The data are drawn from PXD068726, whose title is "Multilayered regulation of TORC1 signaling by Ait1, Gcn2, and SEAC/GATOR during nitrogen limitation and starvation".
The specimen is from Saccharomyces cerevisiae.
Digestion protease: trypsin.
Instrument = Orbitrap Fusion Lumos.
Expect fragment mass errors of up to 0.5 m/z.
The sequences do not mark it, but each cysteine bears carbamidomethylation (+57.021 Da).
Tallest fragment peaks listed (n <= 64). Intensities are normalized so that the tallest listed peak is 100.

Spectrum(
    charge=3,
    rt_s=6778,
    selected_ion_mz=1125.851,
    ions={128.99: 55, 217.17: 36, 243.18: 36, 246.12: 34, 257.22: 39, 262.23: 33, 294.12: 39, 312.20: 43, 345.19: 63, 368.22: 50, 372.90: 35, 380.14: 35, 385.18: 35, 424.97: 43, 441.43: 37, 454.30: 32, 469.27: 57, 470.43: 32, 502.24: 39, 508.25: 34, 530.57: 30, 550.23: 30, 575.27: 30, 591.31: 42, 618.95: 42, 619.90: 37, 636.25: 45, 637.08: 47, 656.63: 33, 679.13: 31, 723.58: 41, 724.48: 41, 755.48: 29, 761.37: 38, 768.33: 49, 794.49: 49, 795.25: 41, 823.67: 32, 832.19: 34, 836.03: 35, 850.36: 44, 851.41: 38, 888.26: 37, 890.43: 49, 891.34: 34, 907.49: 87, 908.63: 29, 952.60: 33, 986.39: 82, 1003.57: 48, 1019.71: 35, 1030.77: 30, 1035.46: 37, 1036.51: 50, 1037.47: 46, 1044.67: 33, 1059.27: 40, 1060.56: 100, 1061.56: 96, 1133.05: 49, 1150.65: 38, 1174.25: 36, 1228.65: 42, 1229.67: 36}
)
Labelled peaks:
mz,ion
262.23,y2
380.14,b3
454.30,b8++
508.25,b4
530.57,y9++
575.27,b10++
618.95,b11++
636.25,y5
850.36,y7
907.49,b8
908.63,b8 isotope
1036.51,b9
1060.56,y9
1228.65,y11
1229.67,y11 isotope
Interpretation: NHQQQSAIELSEASENAET[Phospho]PAPLTLENMDK, 60%; alternatively NHQQQSAIELS[Phospho]EASENAETPAPLTLENMDK, 20%; alternatively NHQQQSAIELSEAS[Phospho]ENAETPAPLTLENMDK, 10%
These differ only in where the modification sits.
Protein match: ADP-ribosylation factor guanine nucleotide-exchange factor SEC7 (SEC7, P11075)
Protein's organism: Saccharomyces cerevisiae
Neutral mass: 3374.531 Da